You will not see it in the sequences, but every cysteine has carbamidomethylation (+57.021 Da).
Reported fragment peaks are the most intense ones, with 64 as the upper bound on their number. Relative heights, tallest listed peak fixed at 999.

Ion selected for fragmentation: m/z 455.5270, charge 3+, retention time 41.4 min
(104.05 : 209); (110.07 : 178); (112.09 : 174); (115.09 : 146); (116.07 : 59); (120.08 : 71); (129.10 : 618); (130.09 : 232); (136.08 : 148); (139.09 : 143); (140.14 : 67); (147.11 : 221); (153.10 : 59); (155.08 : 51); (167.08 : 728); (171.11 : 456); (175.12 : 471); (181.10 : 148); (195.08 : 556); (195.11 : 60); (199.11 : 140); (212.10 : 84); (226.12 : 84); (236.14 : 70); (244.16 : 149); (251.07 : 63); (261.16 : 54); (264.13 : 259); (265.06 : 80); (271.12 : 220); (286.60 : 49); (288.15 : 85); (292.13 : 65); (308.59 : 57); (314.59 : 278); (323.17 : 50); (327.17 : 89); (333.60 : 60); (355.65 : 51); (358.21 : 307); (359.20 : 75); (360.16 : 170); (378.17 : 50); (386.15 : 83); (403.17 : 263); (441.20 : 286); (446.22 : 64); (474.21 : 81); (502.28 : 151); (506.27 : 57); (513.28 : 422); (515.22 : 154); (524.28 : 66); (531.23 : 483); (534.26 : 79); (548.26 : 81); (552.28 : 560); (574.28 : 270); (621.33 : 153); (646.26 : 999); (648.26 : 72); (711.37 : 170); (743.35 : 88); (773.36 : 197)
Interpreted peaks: y1 +K (147.11) | y2 +N (261.16) | y3 +P (358.21) | y6++ +PS[Phospho]P (360.16) | b2 +MR (288.15) | b3 +D (403.17) | b4 +A (474.21) | b5 +G (531.23) | b6 +D (646.26) | y1-H2O (129.10) | y1-NH3 (130.09) | y5-H3PO4 (524.28) | y6-H3PO4 (621.33) | b2-NH3 (271.12) | b3-NH3 (386.15) | immonium M (104.05) | immonium R-NH3 (112.09)
Suggested sequence: MRDAGDPS[Phospho]PPNK
Posterior probability: 0.99
Mods: phosphorylation on S8; Elemental formula: C52H86N17O22PS; Calculated monoisotopic mass: 1363.5592 Da; Matched intensity: 36%; Backbone bonds with an ion: 8 of 11; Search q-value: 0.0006; Protein: WW domain-containing adapter protein with coiled-coil (WAC, Q9BTA9)

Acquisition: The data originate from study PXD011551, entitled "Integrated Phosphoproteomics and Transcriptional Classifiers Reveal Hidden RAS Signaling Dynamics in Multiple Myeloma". Origin (species): Homo sapiens. Sample details: health: multiple myeloma; strain: AMO-1; extract: phosphopeptide enrichment (Fe3+-IMAC). Peptides were generated by digestion with trypsin. Fragmentation: HCD; instrument: Q Exactive Plus.